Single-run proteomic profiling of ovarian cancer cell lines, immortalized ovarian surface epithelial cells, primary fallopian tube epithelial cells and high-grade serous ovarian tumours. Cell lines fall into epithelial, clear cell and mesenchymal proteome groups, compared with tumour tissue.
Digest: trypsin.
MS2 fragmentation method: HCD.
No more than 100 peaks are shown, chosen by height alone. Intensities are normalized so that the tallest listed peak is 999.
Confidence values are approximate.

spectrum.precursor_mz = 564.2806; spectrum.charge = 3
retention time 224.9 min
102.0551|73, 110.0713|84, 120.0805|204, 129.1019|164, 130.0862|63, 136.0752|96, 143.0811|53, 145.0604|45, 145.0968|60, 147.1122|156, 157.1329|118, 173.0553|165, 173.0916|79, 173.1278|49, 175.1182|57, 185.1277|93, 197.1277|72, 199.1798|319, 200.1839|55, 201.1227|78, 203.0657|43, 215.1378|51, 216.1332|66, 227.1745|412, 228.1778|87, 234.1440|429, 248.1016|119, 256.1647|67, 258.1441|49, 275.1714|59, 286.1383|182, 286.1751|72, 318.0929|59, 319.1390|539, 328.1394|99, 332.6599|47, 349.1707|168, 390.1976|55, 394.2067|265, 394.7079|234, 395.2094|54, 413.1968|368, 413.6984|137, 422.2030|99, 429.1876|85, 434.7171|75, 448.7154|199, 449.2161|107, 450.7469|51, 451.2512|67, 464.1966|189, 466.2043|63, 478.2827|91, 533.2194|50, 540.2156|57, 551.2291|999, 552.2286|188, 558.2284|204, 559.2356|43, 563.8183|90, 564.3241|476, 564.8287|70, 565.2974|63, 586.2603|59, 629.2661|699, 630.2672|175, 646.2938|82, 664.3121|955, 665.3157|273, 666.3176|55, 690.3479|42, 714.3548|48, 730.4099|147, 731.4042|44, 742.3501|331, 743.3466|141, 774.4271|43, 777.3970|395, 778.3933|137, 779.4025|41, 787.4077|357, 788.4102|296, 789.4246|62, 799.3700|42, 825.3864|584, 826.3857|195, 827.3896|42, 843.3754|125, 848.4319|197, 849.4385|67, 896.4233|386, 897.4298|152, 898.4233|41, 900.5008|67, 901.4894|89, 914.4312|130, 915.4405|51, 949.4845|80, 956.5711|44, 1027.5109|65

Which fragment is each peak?
102.0551 immonium E; 110.0713 immonium H; 120.0805 immonium F; 129.1019 y1-H2O; 130.0862 y1-NH3; 145.0968 internal TA-CO; 147.1122 y1; 157.1329 internal AL-CO; 173.0916 internal TA; 173.1278 internal LS-CO; 185.1277 internal AL; 197.1277 internal LT-H2O; 199.1798 internal LL-CO; 200.1839 internal LL-CO iso1; 201.1227 internal LS; 203.0657 internal SD; 215.1378 internal LT; 216.1332 y2-H2O; 227.1745 internal LL; 228.1778 internal LL iso1; 234.1440 y2; 286.1751 internal ALT; 318.0929 internal SDD; 328.1394 b2; 332.6599 y6^2; 349.1707 y3; 413.1968 b7-H2O^2; 413.6984 b7-H2O^2 iso1; 422.2030 b7^2; 429.1876 b3; 448.7154 b8-H2O^2; 449.2161 b8-H2O^2 iso1; 464.1966 y4; 533.2194 y5-H2O; 540.2156 b4-H2O; 551.2291 y5; 552.2286 y5 iso1; 558.2284 b4; 559.2356 b4 iso1; 629.2661 b5; 630.2672 b5 iso1; 664.3121 y6; 665.3157 y6 iso1; 666.3176 y6 iso2; 714.3548 a6; 742.3501 b6; 743.3466 b6 iso1; 777.3970 y7; 778.3933 y7 iso1; 779.4025 y7 iso2; 825.3864 b7-H2O; 826.3857 b7-H2O iso1; 827.3896 b7-H2O iso2; 848.4319 y8; 849.4385 y8 iso1; 896.4233 b8-H2O; 897.4298 b8-H2O iso1; 914.4312 b8; 915.4405 b8 iso1; 949.4845 y9; 1027.5109 b9

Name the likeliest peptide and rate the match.
* [Carbamyl]-FHTEALTALLSDDSK | 99%

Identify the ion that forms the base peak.
The ion observed at m/z 551.2291 is y5. It represents the last 5 residues (SDDSK), charge 1+.

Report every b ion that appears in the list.
b2, b3, b4, b5, b6, b7, b8 and b9.

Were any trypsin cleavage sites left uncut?
It has none.

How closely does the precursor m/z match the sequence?
Error -0.6 ppm vs. calculated m/z 564.2809.